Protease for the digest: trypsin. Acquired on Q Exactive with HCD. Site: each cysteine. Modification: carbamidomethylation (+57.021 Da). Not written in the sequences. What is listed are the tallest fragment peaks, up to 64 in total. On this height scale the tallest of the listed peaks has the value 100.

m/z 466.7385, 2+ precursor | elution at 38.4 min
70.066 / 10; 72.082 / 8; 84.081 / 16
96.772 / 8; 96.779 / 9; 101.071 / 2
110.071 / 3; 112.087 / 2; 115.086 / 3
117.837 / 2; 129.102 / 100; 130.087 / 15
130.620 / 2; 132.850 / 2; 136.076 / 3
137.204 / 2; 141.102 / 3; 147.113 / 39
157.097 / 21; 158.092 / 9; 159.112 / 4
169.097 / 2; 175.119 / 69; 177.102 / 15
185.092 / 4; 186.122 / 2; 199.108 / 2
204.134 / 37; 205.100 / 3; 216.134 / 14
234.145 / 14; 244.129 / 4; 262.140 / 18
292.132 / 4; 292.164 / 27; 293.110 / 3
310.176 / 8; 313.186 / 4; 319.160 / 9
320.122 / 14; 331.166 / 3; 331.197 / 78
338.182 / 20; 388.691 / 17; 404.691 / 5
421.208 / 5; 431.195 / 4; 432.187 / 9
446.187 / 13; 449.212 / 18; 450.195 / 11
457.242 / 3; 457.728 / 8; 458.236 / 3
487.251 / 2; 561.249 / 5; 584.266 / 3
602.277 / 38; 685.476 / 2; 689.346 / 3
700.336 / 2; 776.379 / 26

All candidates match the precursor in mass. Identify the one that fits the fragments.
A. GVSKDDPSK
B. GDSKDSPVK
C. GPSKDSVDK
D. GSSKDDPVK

The answer is GVSKDDPSK, option A.

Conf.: 0.99
Explained peaks: 70.066 = P immonium | 72.082 = V immonium | 84.081 = K-NH3 immonium | 129.102 = a2 | 130.087 = y1-NH3 | 147.113 = y1 | 157.097 = b2 | 185.092 = internal PS | 216.134 = a3 | 234.145 = y2 | 244.129 = b3 | 313.186 = y3-H2O | 331.197 = y3 | 388.691 = y7²⁺ | 446.187 = internal SKDD | 457.728 = prec-H2O²⁺ | 487.251 = b5 | 561.249 = y5 | 584.266 = b6-H2O | 602.277 = b6 | 689.346 = y6 | 776.379 = y7